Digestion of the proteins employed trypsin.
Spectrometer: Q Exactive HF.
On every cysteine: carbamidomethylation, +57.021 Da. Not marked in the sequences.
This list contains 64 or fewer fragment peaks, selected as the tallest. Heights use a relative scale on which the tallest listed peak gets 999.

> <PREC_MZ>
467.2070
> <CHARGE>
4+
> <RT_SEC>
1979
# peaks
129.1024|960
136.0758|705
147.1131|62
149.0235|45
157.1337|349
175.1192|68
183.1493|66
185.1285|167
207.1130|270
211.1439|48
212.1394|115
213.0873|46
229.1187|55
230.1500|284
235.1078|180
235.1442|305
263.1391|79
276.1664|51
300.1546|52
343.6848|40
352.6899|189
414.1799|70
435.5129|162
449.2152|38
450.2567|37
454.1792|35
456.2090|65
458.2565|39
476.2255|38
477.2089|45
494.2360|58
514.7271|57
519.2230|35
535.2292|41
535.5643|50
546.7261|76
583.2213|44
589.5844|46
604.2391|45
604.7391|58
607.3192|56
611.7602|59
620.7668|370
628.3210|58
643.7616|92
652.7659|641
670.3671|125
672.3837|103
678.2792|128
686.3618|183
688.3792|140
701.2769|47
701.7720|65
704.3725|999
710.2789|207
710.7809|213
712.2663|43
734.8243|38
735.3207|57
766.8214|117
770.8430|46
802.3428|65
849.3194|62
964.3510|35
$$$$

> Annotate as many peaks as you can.
y1 +K at 147.1131; y3 +CM(ox) at 454.1792; y4 +E at 583.2213; y5 +E at 712.2663; y6 +H at 849.3194; y7 +D at 964.3510; y8 2+ +K at 546.7261; y9 2+ +D at 604.2391; y10 2+ +P at 652.7659; y10 3+ at 435.5129; y11 2+ +D at 710.2789; y12 2+ +I at 766.8214; y13 2+ +A at 802.3428; y13 3+ at 535.2292; y14 3+ +Y at 589.5844; b2 +VY at 263.1391; y1-H2O at 129.1024; y2-CH4SO at 230.1500; y4-CH4SO at 519.2230; y8-CH4SO 2+ at 514.7271; y10-CH4SO 2+ at 620.7668; y10-H2O 2+ at 643.7616; y11-CH4SO 2+ at 678.2792; y11-H2O 2+ at 701.2769; y11-NH3 2+ at 701.7720; y12-CH4SO 2+ at 734.8243; a2 at 235.1442; int AID at 300.1546; int DPDK at 456.2090; imm Y at 136.0758; y13 3+ isotope at 535.5643; y9 2+ isotope at 604.7391; y11 2+ isotope at 710.7809; y12-CH4SO 2+ isotope at 735.3207

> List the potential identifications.
#1 VYAIDPDKDHEECM(ox)K, 99%

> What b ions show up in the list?
b2.

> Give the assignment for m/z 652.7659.
m/z 652.7659 corresponds to y10 2+, i.e. the last 10 residues (PDKDHEECMK), charge 2+.

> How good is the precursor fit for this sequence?
We calculate m/z 467.2066, so the error is +0.9 ppm.

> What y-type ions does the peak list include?
y1, y3, y4, y5, y6, y7, y8, y9, y10, y11, y12, y13 and y14.